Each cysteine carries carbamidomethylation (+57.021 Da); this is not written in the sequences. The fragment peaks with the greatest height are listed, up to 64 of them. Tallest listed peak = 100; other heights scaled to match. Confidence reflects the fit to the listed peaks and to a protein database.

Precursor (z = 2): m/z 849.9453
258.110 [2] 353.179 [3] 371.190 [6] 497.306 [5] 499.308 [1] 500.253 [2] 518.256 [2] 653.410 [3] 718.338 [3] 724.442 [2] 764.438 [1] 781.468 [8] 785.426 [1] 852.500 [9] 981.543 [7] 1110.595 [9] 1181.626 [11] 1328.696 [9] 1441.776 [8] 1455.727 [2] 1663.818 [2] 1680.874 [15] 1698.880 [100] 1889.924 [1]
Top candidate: EQLFAEEAGARPGVPK
Estimated probability: 99%
PTMs: none
Elemental formula: C75H119N21O24
Error: +1.4 ppm
Share of listed intensity explained: 91%
Backbone bonds with an ion: 12 of 15
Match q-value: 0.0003
Protein: von Willebrand factor A domain-containing protein 1 (Vwa1, Q8R2Z5)
Residues: 122-137
Protein's organism: Mus musculus
Precursor neutral mass: 1697.876 Da
Residues whose order the peaks leave open: P12-V14, P15-K16
Assigned peaks:
ion	m/z
b2	258.110
b3-H2O	353.179
b3	371.190
y5	497.306
b4-H2O	500.253
b4	518.256
y6	653.410
b6	718.338
y7	724.442
y8-NH3	764.438
y8	781.468
y15(2+)	785.426
y9	852.500
y10	981.543
y11	1110.595
y12	1181.626
y13	1328.696
y14	1441.776
b14	1455.727
precursor	1698.880

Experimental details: The sample derives from Mus musculus. Experimental condition: material: sperm from caudal epididymis; time: 8 weeks old; multiplexed genotypes: Tmem232 knockout and wild type. enzyme=trypsin. The experiment used timsTOF Pro as its mass spectrometer. Peaks come from MaxQuant's processed lists, in which most multiply charged fragments are given as 1+.